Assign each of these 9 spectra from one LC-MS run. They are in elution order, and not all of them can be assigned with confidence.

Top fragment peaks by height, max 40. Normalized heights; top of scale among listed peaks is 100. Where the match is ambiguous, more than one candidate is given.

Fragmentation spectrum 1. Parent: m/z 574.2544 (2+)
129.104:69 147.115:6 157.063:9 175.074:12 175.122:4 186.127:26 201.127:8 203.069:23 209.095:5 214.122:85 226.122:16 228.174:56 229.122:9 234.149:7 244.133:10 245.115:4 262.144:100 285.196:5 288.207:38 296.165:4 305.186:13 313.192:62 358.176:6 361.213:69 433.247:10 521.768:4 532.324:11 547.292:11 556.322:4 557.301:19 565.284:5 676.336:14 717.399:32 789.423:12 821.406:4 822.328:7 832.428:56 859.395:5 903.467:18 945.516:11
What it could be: {"DPLDNDESSR": "60%"}
Measured neutral mass: 1146.494 Da
What each peak is: 175.122 [y1]; 822.328 [y7]

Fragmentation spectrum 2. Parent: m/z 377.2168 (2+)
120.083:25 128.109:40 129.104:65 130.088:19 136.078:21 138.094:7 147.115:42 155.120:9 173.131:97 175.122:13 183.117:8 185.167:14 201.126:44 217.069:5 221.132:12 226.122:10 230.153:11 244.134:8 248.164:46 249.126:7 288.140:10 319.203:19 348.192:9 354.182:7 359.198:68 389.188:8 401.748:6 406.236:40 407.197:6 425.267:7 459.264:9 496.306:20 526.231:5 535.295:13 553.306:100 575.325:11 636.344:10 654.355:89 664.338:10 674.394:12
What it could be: {"VTFSATK": "99%"}
Molecular formula: C34H56N8O11
Backbone bonds with an ion: 6 of 6
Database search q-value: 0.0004
Measured neutral mass: 752.419 Da
Order taken from the database: none
What each peak is: 120.083 [Imm-F]; 129.104 [y1-H2O]; 130.088 [y1-NH3]; 147.115 [y1]; 173.131 [a2]; 183.117 [b2-H2O]; 201.126 [b2]; 221.132 [TF-CO internal]; 230.153 [y2-H2O]; 248.164 [y2]; 249.126 [TF internal]; 319.203 [y3]; 348.192 [b3]; 406.236 [y4]; 407.197 [TFSA internal]; 535.295 [y5-H2O]; 553.306 [y5]; 636.344 [y6-H2O]; 654.355 [y6]

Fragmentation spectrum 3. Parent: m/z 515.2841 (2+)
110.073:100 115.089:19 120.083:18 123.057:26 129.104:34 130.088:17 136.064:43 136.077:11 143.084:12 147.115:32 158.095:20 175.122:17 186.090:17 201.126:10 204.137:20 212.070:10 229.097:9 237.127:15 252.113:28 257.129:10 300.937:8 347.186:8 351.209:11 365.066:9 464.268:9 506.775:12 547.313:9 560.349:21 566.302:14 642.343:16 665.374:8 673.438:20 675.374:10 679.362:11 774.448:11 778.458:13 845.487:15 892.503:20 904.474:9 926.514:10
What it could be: {"HNLVTNFGK": "99%"}
Molecular formula: C46H72N14O13
Backbone bonds with an ion: 7 of 8
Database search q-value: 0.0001
Measured neutral mass: 1028.554 Da
Order taken from the database: T5-N6
What each peak is: 110.073 [Imm-H]; 120.083 [Imm-F]; 129.104 [y1-H2O]; 130.088 [y1-NH3]; 147.115 [y1]; 201.126 [VT internal]; 204.137 [y2]; 252.113 [b2]; 347.186 [b3-H2O]; 351.209 [y3]; 464.268 [b4]; 506.775 [precursor-NH3²⁺]; 547.313 [b5-H2O]; 566.302 [y5]; 665.374 [y6]; 679.362 [b6]; 778.458 [y7]; 892.503 [y8]

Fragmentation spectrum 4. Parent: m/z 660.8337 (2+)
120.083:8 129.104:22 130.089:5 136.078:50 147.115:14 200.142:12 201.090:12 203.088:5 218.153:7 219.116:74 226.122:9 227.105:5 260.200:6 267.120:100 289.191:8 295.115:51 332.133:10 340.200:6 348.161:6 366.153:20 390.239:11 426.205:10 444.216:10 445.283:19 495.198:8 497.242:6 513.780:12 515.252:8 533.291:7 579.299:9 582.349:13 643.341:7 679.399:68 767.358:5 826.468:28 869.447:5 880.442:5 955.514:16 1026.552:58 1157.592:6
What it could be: {"YMAEFPHGQLK": "99%"}
Molecular formula: C61H89N15O16S
Backbone bonds with an ion: 9 of 10
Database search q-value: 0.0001
Measured neutral mass: 1319.653 Da
Order taken from the database: G8-Q9
What each peak is: 120.083 [Imm-F]; 129.104 [y1-H2O]; 130.089 [y1-NH3]; 136.078 [Imm-Y]; 147.115 [y1]; 201.090 [AE internal]; 203.088 [MA internal]; 260.200 [y2]; 267.120 [a2]; 295.115 [b2]; 332.133 [MAE internal]; 340.200 [y6²⁺]; 348.161 [AEF internal]; 366.153 [b3]; 445.283 [y4]; 495.198 [b4]; 513.780 [y9²⁺]; 533.291 [PHGQL internal]; 579.299 [y10²⁺]; 582.349 [y5]; 679.399 [y6]; 826.468 [y7]; 955.514 [y8]; 1026.552 [y9]; 1157.592 [y10]

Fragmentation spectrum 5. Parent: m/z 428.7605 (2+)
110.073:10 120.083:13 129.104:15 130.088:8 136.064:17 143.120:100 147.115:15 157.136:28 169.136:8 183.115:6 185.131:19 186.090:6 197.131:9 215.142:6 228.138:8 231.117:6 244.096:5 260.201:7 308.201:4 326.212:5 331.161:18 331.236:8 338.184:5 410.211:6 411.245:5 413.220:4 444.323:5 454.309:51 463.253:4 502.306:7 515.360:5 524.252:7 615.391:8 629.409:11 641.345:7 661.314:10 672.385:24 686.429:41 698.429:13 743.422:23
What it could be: {"IASMPPLK": "99%"}
Molecular formula: C39H69N9O10S
Backbone bonds with an ion: 5 of 7
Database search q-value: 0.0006
Measured neutral mass: 855.506 Da
Order taken from the database: S3-M4
What each peak is: 129.104 [y1-H2O]; 130.088 [y1-NH3]; 147.115 [y1]; 157.136 [a2]; 185.131 [b2]; 260.201 [y2]; 308.201 [PPL internal]; 454.309 [y4]; 672.385 [y6]; 743.422 [y7]

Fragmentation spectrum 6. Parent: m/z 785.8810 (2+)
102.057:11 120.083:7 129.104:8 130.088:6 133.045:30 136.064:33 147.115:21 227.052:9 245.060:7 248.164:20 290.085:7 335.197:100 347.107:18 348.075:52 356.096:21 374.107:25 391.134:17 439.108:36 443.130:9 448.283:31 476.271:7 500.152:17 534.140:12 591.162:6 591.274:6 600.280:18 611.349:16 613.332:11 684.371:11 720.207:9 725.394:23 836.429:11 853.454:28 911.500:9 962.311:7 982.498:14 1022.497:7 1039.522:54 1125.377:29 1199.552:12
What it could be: {"TDEDAQNLAHAMVR": "90%"}
Molecular formula: C63H103N21O24S
Backbone bonds with an ion: 4 of 13
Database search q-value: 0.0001
Measured neutral mass: 1569.747 Da
Order taken from the database: T1-Q6, N7-L8, A11-R14
What each peak is: 476.271 [y4]; 613.332 [y5]; 684.371 [y6]; 911.500 [y8]

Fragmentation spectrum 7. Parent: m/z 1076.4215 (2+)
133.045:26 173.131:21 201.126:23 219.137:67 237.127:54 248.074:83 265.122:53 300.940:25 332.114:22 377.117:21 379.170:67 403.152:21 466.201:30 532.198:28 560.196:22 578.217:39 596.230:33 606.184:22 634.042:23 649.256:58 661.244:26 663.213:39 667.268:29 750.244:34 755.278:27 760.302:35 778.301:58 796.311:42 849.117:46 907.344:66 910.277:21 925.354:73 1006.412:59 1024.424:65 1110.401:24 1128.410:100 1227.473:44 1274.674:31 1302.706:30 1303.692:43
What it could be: {"TYTDDAEEVGSNDC[+57.0215]ESC[+57.0215]SI": "99%"}
Molecular formula: C83H126N22O41S2
Backbone bonds with an ion: 10 of 18
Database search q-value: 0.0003
Measured neutral mass: 2150.828 Da
Order taken from the database: T1-Y2, T3-D5, G10-D13, C14-E15, S18-I19
What each peak is: 133.045 [Imm-C(cam)]; 201.126 [y2-H2O]; 219.137 [y2]; 237.127 [a2]; 248.074 [SC[+57.0215] internal]; 265.122 [b2]; 332.114 [TDD internal]; 377.117 [C[+57.0215]ES internal]; 379.170 [y3]; 403.152 [TDDA internal]; 466.201 [y4]; 578.217 [b5-H2O]; 596.230 [b5]; 649.256 [b6-H2O]; 667.268 [b6]; 755.278 [y6]; 778.301 [b7-H2O]; 796.311 [b7]; 907.344 [b8-H2O]; 925.354 [b8]; 1006.412 [b9-H2O]; 1024.424 [b9]; 1110.401 [y10-H2O]; 1128.410 [y10]; 1227.473 [y11]

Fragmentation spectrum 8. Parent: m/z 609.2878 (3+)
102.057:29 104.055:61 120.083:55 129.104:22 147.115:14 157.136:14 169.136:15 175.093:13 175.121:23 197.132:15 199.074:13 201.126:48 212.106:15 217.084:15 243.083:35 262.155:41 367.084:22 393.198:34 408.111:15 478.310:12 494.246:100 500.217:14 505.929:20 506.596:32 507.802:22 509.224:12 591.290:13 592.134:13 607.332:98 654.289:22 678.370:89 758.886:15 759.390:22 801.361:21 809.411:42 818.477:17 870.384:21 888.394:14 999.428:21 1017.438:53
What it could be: {"SAGHSVDFSEMALTMSR": "99%"}
Molecular formula: C75H120N22O27S2
Backbone bonds with an ion: 10 of 16
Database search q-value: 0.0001
Measured neutral mass: 1824.842 Da
Order taken from the database: S1-D7
What each peak is: 102.057 [Imm-E]; 104.055 [Imm-M]; 120.083 [Imm-F]; 175.121 [y1]; 199.074 [SE-H2O internal]; 217.084 [SE internal]; 262.155 [y2]; 393.198 [y3]; 494.246 [y4]; 500.217 [b10-H2O²⁺]; 509.224 [b10²⁺]; 607.332 [y5]; 654.289 [b7]; 678.370 [y6]; 801.361 [b8]; 809.411 [y7]; 870.384 [b9-H2O]; 888.394 [b9]; 999.428 [b10-H2O]; 1017.438 [b10]

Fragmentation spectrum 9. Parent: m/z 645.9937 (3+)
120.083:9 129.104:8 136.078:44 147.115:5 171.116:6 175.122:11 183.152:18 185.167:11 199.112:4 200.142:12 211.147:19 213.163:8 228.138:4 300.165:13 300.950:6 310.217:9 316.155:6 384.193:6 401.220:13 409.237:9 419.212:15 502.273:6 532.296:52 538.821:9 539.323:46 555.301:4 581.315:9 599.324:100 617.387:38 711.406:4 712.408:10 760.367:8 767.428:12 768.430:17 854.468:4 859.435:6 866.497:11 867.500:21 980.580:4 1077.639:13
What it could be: {"IDELM[+15.9949]AAVDSYIPTPER": "90%"}
Molecular formula: C84H134N20O30S
Backbone bonds with an ion: 7 of 16
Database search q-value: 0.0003
Measured neutral mass: 1934.959 Da
Order taken from the database: I1-A7, D9-Y11, P15-E16
What each peak is: 136.078 [Imm-Y]; 175.122 [y1]; 300.165 [y5²⁺]; 384.193 [y3-NH3]; 401.220 [y3]; 502.273 [y4]; 581.315 [y5-H2O]; 599.324 [y5]; 712.408 [y6]; 760.367 [b7]; 859.435 [b8]

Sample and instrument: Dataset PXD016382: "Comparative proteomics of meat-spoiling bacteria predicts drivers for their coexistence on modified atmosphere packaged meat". Recorded for this sample: material: bacterial cells; medium: meat simulation medium; time: exponential growth phase. Digested with trypsin. Recorded with HCD fragmentation (instrument: Q Exactive HF-X).